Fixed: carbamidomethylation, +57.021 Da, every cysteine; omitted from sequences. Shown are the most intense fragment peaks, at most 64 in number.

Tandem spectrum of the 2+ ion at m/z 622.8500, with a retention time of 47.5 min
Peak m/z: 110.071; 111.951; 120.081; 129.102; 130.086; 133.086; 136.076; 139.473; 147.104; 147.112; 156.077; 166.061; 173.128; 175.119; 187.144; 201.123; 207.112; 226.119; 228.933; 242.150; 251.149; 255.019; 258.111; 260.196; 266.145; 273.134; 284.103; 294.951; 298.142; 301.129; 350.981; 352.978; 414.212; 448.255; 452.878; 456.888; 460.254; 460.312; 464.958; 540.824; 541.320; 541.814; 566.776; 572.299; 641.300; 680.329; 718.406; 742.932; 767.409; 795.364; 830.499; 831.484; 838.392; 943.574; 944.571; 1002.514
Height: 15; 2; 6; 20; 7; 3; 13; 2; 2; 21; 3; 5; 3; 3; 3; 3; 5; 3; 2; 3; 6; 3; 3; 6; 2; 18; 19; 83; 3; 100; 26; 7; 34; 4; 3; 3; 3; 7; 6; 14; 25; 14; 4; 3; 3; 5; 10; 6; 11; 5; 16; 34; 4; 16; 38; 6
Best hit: YHILQ[Deamidated]ESLIK
Reliability: 0.98
Other possibilities: none
Calculated mass: 1243.6812 Da
Mass error: +3.4 ppm
Species: Homo sapiens
Measured neutral mass: 1243.685 Da
Stretches of unproven order: Q5-E6, S7-L8
Peak assignments: 147.112 [y1]; 260.196 [y2]; 460.312 [y4]; 718.406 [y6]; 831.484 [y7]; 944.571 [y8]; 541.320 [y9(2+)]; 301.129 [b2]; 414.212 [b3]; 129.102 [y1-18]; 130.086 [y1-17]; 273.134 [a2]; 173.128 [int. SL-28]; 201.123 [int. SL]; 251.149 [int. HI]; 110.071 [immonium H]; 136.076 [immonium Y]

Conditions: Sample origin: Homo sapiens. The protease used was trypsin. Fragmentation method: HCD.